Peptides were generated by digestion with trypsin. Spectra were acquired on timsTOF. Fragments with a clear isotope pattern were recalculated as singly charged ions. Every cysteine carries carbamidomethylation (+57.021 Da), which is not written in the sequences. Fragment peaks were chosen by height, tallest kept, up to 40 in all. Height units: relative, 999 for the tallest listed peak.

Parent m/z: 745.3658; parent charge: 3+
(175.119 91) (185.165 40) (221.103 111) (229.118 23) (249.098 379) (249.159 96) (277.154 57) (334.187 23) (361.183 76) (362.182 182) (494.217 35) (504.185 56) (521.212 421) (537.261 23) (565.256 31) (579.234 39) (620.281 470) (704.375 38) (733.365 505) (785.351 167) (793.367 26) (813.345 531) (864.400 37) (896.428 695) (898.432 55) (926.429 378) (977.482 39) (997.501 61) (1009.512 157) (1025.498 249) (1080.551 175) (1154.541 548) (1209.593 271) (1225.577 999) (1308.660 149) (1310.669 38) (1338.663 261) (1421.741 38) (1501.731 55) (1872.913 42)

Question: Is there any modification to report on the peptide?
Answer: Yes, namely cyclisation to pyroglutamate on the N-terminus.

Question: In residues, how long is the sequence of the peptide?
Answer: The peptide is 19 residues long.

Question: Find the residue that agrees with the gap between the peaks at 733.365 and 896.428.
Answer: The gap is 163.063, which matches tyrosine (Y), residue mass 163.063.

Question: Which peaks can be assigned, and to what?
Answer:
y1 175.12
a2 221.10
internal VE 229.12
b2 249.10
internal LY-CO 249.16
internal LY 277.15
a3 334.19
y3 361.18
b3 362.18
y4-NH3 504.19
y4 521.21
b5 579.23
y5 620.28
y6 733.37
a7 785.35
b7 813.35
y7 896.43
a8 898.43
b8 926.43
a9 997.50
y8 1009.51
b9 1025.50
y9 1080.55
b10 1154.54
y10 1209.59
b11 1225.58
y11 1308.66
a12 1310.67
b12 1338.66
y12 1421.74
b13 1501.73
y16 1872.91

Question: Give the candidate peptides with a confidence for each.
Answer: [Gln->pyro-Glu]-QHLCGPHLVEALYLVCGER, secure